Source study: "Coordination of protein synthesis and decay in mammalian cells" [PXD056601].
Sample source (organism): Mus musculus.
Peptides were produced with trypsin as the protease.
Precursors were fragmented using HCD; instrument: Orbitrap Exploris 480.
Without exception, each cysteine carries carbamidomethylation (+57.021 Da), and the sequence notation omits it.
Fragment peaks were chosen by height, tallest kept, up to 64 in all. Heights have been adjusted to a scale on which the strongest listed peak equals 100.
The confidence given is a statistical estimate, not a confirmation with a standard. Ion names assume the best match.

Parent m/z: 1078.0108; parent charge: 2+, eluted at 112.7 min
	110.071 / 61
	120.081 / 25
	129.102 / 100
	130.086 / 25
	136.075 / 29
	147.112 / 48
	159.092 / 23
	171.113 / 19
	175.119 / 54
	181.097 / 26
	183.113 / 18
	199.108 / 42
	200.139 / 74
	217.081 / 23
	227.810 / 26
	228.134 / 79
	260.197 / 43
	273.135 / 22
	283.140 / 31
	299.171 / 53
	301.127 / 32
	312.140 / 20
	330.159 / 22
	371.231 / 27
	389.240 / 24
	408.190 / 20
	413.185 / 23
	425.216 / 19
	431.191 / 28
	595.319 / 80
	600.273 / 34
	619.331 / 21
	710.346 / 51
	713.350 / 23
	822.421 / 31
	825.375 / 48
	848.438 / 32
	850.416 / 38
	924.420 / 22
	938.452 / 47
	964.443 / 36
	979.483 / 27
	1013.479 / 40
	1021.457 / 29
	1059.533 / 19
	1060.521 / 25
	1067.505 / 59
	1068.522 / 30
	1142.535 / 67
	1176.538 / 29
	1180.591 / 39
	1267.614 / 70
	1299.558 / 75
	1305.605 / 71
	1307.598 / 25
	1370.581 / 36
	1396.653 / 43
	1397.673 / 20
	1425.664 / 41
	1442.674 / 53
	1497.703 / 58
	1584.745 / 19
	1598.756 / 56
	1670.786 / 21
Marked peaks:
- y1 +K, 147.112
- y2 +L, 260.197
- y3 +E, 389.240
- y5 +TE, 619.331
- y7 +TQ, 848.438
- y8 +M, 979.483
- y9 +Y, 1142.535
- y10 +Y, 1305.605
- y11 +H, 1442.674
- y13 +DL, 1670.786
- y15(2+) +AW, 964.443
- y16(2+) +N, 1021.457
- b2 +IN, 228.134
- b3 +A, 299.171
- b5 +WD, 600.273
- b6 +L, 713.350
- b7 +H, 850.416
- b8 +Y, 1013.479
- b9 +Y, 1176.538
- b10 +M, 1307.598
- y1-H2O, 129.102
- y1-NH3, 130.086
- y3-H2O, 371.231
- a2, 200.139
- a7, 822.421
- HY-CO internal, 273.135
- HY internal, 301.127
- immonium H, 110.071
- immonium Y, 136.075
- immonium W, 159.092
Candidate: INAWDLHYYMTQTEELK [almost certain]
Molecular formula: C98H143N23O30S; Theoretical neutral mass: 2154.0092 Da; Matched intensity: 50%; Backbone bonds with an ion: 14 of 16; Protein: Neurolysin, mitochondrial (Nln, Q91YP2); Observed mass: 2154.007 Da; Order not fixed by the main ion series: T11-Q12, T13-E14